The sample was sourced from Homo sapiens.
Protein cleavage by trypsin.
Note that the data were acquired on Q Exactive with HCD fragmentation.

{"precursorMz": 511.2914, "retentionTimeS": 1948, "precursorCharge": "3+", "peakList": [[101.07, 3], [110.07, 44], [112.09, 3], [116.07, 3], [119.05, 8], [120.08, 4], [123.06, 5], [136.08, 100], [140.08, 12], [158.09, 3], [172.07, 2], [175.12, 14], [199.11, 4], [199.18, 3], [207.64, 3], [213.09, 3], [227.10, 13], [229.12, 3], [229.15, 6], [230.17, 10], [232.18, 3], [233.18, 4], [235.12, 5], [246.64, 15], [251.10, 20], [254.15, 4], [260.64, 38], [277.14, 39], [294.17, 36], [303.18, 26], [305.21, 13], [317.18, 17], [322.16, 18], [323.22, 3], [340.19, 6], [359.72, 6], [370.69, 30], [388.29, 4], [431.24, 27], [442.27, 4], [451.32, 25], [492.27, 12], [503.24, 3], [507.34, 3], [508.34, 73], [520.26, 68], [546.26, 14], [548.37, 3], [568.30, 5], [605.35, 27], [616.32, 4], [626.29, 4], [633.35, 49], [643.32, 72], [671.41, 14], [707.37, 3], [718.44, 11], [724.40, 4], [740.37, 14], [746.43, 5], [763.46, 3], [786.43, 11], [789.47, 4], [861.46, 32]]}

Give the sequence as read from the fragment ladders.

The precursor appears at m/z 511.2914 with charge 3+; its neutral mass is 1530.852 Da.

y ladder, read from the C-terminal end, beginning with water plus a proton (19.018):
y1 451.32: +432.30 = K(+304.21)
y2 508.34: +57.02 = G
y3 671.41: +163.07 = Y
y4 786.43: +115.02 = D
Whole peptide (MH+) minus the last y ion: 745.43 = a gap that this step does not resolve

In the b series, reading runs from the N-terminus and begins at a proton (1.007):
b2 294.17: +293.16 = possibly H + R
b4 520.26: +226.09 = possibly E + P
b5 633.35: +113.09 = L/I
b6 746.43: +113.08 = L/I
b7 861.46: +115.03 = D
MH+ less water exceeds the last b ion by 652.39, corresponding to a gap that this step does not resolve

What the steps support is (293.16 Da)(226.09 Da)LLDYGK(tmtpro); they leave the rest open. L is written for L/I.

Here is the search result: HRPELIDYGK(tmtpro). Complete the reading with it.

293.16 Da is HR, whose residues add up to 293.160.
226.09 Da is PE, whose residues add up to 226.095.
Calculated mass 1530.848 Da; observed 1530.852 Da.

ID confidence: near certain
Marked peaks: 451.32: y1, 508.34: y2, 671.41: y3, 786.43: y4, 294.17: b2, 520.26: b4, 260.64: b4^2, 633.35: b5, 317.18: b5^2, 746.43: b6, 861.46: b7, 431.24: b7^2, 277.14: b2-NH3, 503.24: b4-NH3, 616.32: b5-NH3, 492.27: a4, 605.35: a5, 718.44: a6, 199.11: int(PE-CO), 227.10: int(PE), 229.12: int(ID), 340.19: int(PEL), 568.30: int(PELID), 110.07: immonium H, 112.09: immonium R-NH3, 136.08: immonium Y, 305.21: intact tag